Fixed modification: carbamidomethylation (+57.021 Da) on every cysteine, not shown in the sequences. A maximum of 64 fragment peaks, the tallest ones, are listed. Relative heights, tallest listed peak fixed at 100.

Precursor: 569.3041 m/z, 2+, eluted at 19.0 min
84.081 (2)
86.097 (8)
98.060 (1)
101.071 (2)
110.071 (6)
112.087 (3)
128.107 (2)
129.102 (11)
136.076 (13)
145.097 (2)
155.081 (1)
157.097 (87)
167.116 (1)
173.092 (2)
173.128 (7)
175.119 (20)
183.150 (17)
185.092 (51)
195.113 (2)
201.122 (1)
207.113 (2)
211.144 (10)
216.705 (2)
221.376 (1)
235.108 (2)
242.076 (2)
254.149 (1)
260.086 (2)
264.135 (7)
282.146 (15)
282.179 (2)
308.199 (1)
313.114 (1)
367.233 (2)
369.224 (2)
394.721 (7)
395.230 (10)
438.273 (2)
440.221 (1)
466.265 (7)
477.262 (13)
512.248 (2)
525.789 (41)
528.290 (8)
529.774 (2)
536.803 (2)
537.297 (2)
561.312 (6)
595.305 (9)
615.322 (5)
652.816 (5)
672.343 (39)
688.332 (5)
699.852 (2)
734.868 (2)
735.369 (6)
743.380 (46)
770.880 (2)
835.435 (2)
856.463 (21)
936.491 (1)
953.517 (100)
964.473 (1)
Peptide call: SPPLAGSPQGAR (prob. 99%)
Modified residues: none
Calculated mass: 1136.5938 Da
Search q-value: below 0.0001
Taxon: Frankia alni
Measured neutral mass: 1136.594 Da
Order taken from the database: P8-Q9, G10-A11
Peak identities: 953.52 -> y10, 157.10 -> a2, 185.09 -> b2, 743.38 -> y8, 525.79 -> y11++, 672.34 -> y7, 856.46 -> y9, 175.12 -> y1, 183.15 -> PL-CO internal, 282.15 -> b3, 477.26 -> y10++, 211.14 -> PL internal, 395.23 -> b4, 86.10 -> imm(L/I), 528.29 -> y5, 466.27 -> b5, 264.14 -> b3-H2O, 615.32 -> y6, 112.09 -> imm(R-NH3), 367.23 -> a4, 282.18 -> PLA internal, 438.27 -> a5, 101.07 -> imm(Q), 835.44 -> b9, 195.11 -> PP internal, 936.49 -> y10-NH3, 308.20 -> PPL internal, 254.15 -> a3, 167.12 -> PP-CO internal

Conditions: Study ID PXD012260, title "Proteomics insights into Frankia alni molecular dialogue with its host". Taxonomy: Frankia alni ACN14a. The sample: strain: ACN14a. Cleavage enzyme: trypsin. What were the spectra measured on? Q Exactive.